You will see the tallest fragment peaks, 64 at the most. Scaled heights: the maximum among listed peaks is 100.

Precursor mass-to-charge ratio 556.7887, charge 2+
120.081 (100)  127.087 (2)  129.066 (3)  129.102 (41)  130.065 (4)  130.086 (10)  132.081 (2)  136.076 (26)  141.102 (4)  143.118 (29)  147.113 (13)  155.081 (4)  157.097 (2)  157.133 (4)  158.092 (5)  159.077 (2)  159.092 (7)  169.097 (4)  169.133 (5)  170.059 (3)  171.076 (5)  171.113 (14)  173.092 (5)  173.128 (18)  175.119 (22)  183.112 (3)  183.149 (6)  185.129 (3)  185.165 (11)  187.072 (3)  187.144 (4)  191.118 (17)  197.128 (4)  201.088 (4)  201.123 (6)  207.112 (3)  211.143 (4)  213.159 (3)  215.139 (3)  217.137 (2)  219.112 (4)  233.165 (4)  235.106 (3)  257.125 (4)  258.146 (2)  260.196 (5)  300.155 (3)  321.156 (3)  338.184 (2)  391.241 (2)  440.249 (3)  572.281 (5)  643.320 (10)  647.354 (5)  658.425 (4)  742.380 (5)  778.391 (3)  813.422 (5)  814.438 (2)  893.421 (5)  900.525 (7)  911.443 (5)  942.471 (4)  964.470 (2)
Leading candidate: GLEAVAYAYR, 0.99
PTMs: none
Elemental formula: C51H77N13O15
Intensity explained: 26%
Bond coverage: 7 of 9
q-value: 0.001
Marked peaks:
imm Y 136.076
a2 143.118
y1-NH3 158.092
b2 171.113
y1 175.119
b3 300.155
y2-NH3 321.156
y2 338.184
y4 572.281
y5 643.320
y6 742.380
y7 813.422
y8 942.471

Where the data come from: An enrichment culture of polyphosphate accumulating organisms (dominated by Ca. Accumulibacter and Dechloromonas) was grown in an anaerobic-aerobic sequencing batch reactor simulating enhanced biological phosphate removal. The carbon source was switched to uniformly 13C-labelled acetate for 32 cycles (8 days), and biomass was sampled at the end of aerobic phases to follow 13C incorporation into extracellular polymeric substance proteins and estimate protein turnover. Protease used: trypsin. These are HCD spectra acquired on Q Exactive.